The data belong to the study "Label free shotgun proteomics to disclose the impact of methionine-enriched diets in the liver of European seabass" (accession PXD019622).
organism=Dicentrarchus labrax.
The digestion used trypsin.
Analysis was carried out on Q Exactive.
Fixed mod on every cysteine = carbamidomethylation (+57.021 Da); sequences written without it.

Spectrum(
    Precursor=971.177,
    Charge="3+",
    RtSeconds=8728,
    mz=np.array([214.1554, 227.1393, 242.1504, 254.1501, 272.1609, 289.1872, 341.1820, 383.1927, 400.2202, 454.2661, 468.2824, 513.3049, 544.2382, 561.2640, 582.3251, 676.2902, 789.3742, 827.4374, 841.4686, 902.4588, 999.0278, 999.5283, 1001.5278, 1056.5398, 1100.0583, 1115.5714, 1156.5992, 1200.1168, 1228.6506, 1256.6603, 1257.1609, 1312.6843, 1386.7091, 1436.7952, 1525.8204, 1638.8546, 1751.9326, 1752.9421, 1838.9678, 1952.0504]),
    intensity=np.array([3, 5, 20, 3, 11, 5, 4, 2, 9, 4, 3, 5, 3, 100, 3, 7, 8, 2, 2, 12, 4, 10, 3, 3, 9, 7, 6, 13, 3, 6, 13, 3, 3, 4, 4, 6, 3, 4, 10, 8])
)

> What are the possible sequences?
* SALQLSLSDWERPSLLNVLIDPSSDR: high

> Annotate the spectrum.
{"214.1554": "internal LQ-CO", "242.1504": "internal LQ", "254.1501": "b3-H2O", "272.1609": "b3", "383.1927": "b4-NH3", "400.2202": "b4", "513.3049": "b5", "544.2382": "y5-NH3", "561.2640": "y5", "582.3251": "b6-H2O", "676.2902": "y6", "789.3742": "y7", "841.4686": "y15++", "902.4588": "y8", "999.0278": "y17++", "999.5283": "y17++ 13C", "1001.5278": "y9", "1056.5398": "y18++", "1100.0583": "y19++", "1115.5714": "y10", "1156.5992": "y20++", "1200.1168": "y21++", "1228.6506": "y11", "1256.6603": "y22++", "1257.1609": "y22++ 13C", "1386.7091": "b12", "1525.8204": "y14"}

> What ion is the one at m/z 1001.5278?
m/z 1001.5278 is identified as y9, representing the last 9 residues (VLIDPSSDR), charge 1+.

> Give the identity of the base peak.
At m/z 561.2640 the ion is y5, which denotes the last 5 residues (PSSDR), charge 1+.